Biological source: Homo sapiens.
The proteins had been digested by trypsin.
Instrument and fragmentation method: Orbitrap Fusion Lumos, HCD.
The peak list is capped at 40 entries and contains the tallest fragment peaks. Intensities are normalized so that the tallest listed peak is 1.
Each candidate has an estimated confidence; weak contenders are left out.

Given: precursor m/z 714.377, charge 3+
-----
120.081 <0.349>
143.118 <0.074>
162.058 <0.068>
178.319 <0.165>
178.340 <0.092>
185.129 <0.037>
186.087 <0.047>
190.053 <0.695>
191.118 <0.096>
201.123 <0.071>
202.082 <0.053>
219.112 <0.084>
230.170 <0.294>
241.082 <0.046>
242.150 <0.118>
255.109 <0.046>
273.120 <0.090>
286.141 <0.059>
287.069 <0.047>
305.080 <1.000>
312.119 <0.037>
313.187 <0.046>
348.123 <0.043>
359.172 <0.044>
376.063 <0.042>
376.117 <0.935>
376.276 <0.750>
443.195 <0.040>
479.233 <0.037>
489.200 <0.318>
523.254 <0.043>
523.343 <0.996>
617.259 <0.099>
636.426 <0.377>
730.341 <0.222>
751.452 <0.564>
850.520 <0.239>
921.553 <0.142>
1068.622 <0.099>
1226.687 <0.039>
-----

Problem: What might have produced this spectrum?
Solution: (ac)-M(ox)DALQLANSAFAVDLFK(tmt)
Probability correct: 0.99

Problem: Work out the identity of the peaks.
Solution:
| m/z | ion |
|---|---|
| 376.276 | y1 |
| 523.343 | y2 |
| 636.426 | y3 |
| 751.452 | y4 |
| 850.520 | y5 |
| 921.553 | y6 |
| 1068.622 | y7 |
| 1226.687 | y9 |
| 190.053 | b1 |
| 305.080 | b2 |
| 376.117 | b3 |
| 489.200 | b4 |
| 617.259 | b5 |
| 730.341 | b6 |
| 241.082 | b2-CH4SO |
| 287.069 | b2-H2O |
| 312.119 | b3-CH4SO |
| 162.058 | a1 |
| 348.123 | a3 |
| 185.129 | int. AL |
| 186.087 | int. AN |
| 191.118 | int. AF-CO |
| 202.082 | int. NS |
| 219.112 | int. AF |
| 242.150 | int. LQ |
| 255.109 | int. ANS-H2O |
| 273.120 | int. ANS |
| 286.141 | int. AVD |
| 313.187 | int. ALQ |
| 120.081 | imm F |
| 230.170 | intact tag |

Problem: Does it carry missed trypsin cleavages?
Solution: None present.

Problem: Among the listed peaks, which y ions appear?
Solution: y1, y2, y3, y4, y5, y6, y7 and y9.

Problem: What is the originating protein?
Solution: Serpin B5 (SERPINB5, P36952), residues 1 to 17.